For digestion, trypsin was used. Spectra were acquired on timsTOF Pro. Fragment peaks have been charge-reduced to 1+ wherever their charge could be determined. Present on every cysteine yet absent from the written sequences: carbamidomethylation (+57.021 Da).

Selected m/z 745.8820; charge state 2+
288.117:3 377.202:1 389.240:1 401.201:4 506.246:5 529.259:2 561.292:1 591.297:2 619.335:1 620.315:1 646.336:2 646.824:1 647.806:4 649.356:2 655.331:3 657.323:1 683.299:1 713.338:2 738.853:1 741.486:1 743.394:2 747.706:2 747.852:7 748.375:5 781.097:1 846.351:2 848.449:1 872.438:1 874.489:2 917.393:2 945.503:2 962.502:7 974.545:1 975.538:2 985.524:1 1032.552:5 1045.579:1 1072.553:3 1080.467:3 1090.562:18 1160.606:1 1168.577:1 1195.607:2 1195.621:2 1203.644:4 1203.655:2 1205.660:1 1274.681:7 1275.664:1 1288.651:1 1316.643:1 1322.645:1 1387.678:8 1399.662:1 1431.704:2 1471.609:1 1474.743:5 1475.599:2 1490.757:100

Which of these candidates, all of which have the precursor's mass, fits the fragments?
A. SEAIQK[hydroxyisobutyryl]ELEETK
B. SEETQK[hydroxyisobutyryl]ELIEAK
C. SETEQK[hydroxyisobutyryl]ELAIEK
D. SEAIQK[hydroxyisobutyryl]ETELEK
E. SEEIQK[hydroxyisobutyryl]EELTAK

SEAIQK[hydroxyisobutyryl]ELEETK, candidate A. The matched b and y ions number 14 for A, 1 for B, 2 for C, 12 for D and 3 for E.

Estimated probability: 90%
Interpreted peaks: 288.117 b3 | 377.202 y3 | 401.201 b4 | 506.246 y4 | 529.259 b5 | 619.335 y5 | 743.394 b6 | 748.375 y6 | 872.438 b7 | 962.502 y7 | 985.524 b8 | 1072.553 y8-H2O | 1090.562 y8 | 1203.644 y9 | 1274.681 y10 | 1490.757 p